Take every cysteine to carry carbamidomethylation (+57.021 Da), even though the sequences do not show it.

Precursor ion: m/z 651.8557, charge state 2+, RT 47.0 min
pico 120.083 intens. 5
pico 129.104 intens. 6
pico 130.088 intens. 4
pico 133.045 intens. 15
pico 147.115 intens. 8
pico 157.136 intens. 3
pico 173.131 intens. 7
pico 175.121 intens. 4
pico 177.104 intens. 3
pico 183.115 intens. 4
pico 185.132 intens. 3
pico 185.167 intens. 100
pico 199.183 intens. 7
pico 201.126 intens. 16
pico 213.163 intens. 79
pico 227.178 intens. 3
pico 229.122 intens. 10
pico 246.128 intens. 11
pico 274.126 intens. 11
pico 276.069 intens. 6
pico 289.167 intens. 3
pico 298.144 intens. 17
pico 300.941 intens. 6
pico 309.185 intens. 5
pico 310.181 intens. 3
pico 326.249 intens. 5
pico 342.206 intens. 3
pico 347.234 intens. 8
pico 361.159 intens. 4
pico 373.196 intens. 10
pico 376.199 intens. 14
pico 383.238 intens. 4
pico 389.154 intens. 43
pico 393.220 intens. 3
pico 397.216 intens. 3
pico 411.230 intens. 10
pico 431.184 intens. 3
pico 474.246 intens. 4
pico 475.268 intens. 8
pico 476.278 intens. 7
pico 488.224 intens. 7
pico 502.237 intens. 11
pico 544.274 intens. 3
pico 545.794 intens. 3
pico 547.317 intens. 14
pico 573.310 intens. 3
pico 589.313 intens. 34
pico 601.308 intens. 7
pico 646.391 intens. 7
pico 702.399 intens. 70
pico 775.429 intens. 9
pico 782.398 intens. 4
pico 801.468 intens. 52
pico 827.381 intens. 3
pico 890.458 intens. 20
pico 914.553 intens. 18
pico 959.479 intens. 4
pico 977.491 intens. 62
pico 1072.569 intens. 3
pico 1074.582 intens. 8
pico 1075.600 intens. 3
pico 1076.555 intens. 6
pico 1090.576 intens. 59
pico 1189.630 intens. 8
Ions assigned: 702.399 -> y6 | 801.468 -> y7 | 389.154 -> b3 | 589.313 -> y5 | 914.553 -> y8 | 201.126 -> a2 | 133.045 -> imm. C(cam) | 376.199 -> y3 | 502.237 -> b4 | 229.122 -> b2 | 373.196 -> internal CLV | 475.268 -> y4 | 1074.582 -> y9 | 601.308 -> b5 | 488.224 -> internal DCLV | 326.249 -> internal LVI | 474.246 -> a4 | 175.121 -> y1 | 361.159 -> a3 | 289.167 -> y2 | 573.310 -> a5
Leading candidate: LDCLVINVSNR
Confidence: 99%
Modified residues: only the fixed ones; Chemical formula: C54H95N17O18S; Monoisotopic mass: 1301.6762 Da; Mass error: +15.9 ppm; Intensity explained: 39%; Backbone bonds with an ion: 9 of 10; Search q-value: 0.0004; Observed mass: 1301.697 Da; Order not fixed by the main ion series: L1-D2

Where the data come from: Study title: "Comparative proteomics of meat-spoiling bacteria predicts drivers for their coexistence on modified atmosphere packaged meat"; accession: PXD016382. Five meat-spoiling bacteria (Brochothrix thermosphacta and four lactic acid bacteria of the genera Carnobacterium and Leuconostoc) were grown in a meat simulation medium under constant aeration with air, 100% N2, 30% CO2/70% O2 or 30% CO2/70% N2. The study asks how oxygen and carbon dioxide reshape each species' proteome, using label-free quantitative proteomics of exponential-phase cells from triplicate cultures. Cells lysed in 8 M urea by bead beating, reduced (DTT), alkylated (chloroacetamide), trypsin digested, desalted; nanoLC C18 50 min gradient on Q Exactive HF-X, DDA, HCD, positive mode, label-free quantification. Sample details: material: bacterial cells; medium: meat simulation medium; time: exponential growth phase. The protease here was trypsin. Spectra from Q Exactive HF-X, fragmentation method HCD.